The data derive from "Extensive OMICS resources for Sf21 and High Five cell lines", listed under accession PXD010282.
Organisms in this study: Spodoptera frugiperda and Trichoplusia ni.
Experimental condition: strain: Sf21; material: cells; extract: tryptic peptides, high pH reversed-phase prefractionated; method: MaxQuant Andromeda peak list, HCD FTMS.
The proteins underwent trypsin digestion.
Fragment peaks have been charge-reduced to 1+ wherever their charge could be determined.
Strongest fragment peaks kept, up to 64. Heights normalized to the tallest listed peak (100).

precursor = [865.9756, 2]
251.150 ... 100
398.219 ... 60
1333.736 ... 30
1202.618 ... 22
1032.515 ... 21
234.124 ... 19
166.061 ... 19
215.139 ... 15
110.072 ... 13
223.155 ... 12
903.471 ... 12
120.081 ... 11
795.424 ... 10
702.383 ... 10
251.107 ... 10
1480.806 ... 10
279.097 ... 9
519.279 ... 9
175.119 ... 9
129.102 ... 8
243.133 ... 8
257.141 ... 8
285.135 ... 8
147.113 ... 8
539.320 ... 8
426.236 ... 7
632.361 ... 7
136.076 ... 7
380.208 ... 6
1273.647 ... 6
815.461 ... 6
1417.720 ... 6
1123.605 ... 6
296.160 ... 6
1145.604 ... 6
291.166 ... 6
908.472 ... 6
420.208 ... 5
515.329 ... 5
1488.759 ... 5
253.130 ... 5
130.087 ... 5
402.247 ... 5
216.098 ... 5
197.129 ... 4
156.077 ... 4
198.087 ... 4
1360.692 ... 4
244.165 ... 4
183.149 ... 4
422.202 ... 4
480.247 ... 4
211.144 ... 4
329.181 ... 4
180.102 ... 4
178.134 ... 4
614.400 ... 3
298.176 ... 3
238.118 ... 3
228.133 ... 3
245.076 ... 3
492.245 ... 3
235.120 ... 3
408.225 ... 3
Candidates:
1. LHFPLSQIYIVEGSK	0.99
Molecular formula: C82H127N19O22
Calculated monoisotopic mass: 1729.9403 Da
Explained intensity: 60%
Bond coverage: 9 of 14
Precursor neutral mass: 1729.937 Da
Peak labels:
* 110.072 = imm H
* 120.081 = imm F
* 129.102 = y1-H2O+
* 130.087 = y1-NH3+
* 136.076 = imm Y
* 147.113 = y1+
* 183.149 = internal PL-CO
* 198.087 = internal SQ-H2O
* 211.144 = internal PL
* 216.098 = internal SQ
* 223.155 = a2+
* 251.150 = b2+
* 257.141 = internal HF-CO
* 285.135 = internal HF
* 291.166 = y3+
* 298.176 = internal PLS
* 329.181 = internal LSQ
* 380.208 = b3-H2O+
* 398.219 = b3+
* 420.208 = y4+
* 426.236 = internal PLSQ
* 492.245 = internal SQIY
* 519.279 = y5+
* 539.320 = internal PLSQI
* 632.361 = y6+
* 702.383 = internal PLSQIY
* 795.424 = y7+
* 1123.605 = y10+
* 1333.736 = y12+
* 1480.806 = y13+